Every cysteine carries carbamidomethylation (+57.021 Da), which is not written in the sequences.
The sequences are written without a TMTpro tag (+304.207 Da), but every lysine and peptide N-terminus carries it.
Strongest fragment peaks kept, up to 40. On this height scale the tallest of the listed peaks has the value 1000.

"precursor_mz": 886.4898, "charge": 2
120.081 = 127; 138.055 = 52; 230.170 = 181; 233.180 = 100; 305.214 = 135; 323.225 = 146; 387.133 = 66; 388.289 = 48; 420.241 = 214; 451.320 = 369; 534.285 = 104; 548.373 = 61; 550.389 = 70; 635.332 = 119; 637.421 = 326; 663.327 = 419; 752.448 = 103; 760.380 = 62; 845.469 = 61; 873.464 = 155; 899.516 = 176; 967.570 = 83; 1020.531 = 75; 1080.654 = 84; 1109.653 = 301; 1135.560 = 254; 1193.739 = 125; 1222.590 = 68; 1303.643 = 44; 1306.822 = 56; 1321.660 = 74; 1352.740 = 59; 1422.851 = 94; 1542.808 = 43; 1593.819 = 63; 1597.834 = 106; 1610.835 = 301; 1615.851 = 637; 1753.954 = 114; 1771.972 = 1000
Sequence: N(deam)NEPIFDSVK - confident, 99%
PTMs: deamidation on N1
Monoisotopic mass: 1770.9649 Da
Precursor error: +0.1 ppm
Bonds covered: 9 of 9
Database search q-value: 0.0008
Protein: Titin (TTN, A0A9F5I8Y1)
Organism: Python bivittatus
Observed mass: 1770.965 Da
Order not fixed by the main ion series: none
Peak identities: 451.320 (y1); 550.389 (y2); 637.421 (y3); 752.448 (y4); 899.516 (y5); 1109.653 (y7); 1352.740 (y9); 420.241 (b1); 534.285 (b2); 663.327 (b3); 760.380 (b4); 873.464 (b5); 1020.531 (b6); 1135.560 (b7); 1222.590 (b8); 1321.660 (b9); 1303.643 (b9-H2O); 635.332 (a3); 845.469 (a5); 1771.972 (parent); 120.081 (Imm-F); 305.214 (tag ion)

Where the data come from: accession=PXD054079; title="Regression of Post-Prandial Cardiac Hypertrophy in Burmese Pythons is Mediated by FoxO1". Species of origin: Python bivittatus. Recorded for this sample: material: heart ventricle tissue; mixed: pooled feeding timepoints (TMT multiplex). The proteins underwent trypsin digestion. Measurements were performed with Q Exactive HF-X as the instrument. Processing: isotope clusters collapsed and converted to charge 1; other peaks left as measured.